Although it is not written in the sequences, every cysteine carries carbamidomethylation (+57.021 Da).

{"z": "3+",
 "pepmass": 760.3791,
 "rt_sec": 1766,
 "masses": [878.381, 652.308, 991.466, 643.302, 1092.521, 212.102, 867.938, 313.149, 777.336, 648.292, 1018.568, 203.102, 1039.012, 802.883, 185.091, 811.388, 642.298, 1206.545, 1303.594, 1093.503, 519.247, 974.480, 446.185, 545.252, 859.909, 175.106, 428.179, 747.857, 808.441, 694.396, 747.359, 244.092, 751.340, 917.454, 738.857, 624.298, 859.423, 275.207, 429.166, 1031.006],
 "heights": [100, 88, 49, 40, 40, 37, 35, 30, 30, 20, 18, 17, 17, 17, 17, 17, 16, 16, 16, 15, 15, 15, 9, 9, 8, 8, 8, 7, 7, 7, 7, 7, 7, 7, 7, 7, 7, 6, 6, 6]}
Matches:
* TTENVIQNSCNPLNGPQHKK - 0.99
Molecular formula: C94H155N31O33S
Monoisotopic mass: 2278.1124 Da
Precursor mass error: +1.3 ppm
Matched intensity: 31%
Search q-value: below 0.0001
Neutral mass: 2278.115 Da
Stretches of unproven order: N8-N11, P12-L13, G15-H18
Marked peaks: 175.11 = a2, 185.09 = b2-18, 203.10 = b2, 275.21 = y2, 428.18 = b4-18, 429.17 = b4-17, 446.19 = b4, 545.25 = b5, 694.40 = y6, 738.86 = y13-17^2, 747.36 = y13^2, 747.86 = y13^2 13C, 802.88 = y14-17^2, 808.44 = y7, 811.39 = y14^2, 859.42 = y15-17^2, 867.94 = y15^2, 917.45 = y16^2, 974.48 = y17^2, 1018.57 = y9, 1039.01 = y18^2
Probable second peptide in the scan: TDPNTLTEEEQSR/2 at m/z 760.35, with 519.25 = y4, 648.29 = y5, 777.34 = y6, 878.38 = y7, 991.47 = y8, 1206.55 = y10

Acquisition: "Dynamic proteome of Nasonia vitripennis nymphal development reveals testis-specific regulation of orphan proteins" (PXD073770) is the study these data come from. This sample is of Nasonia vitripennis origin. Enzyme: trypsin. MS used: Q Exactive HF.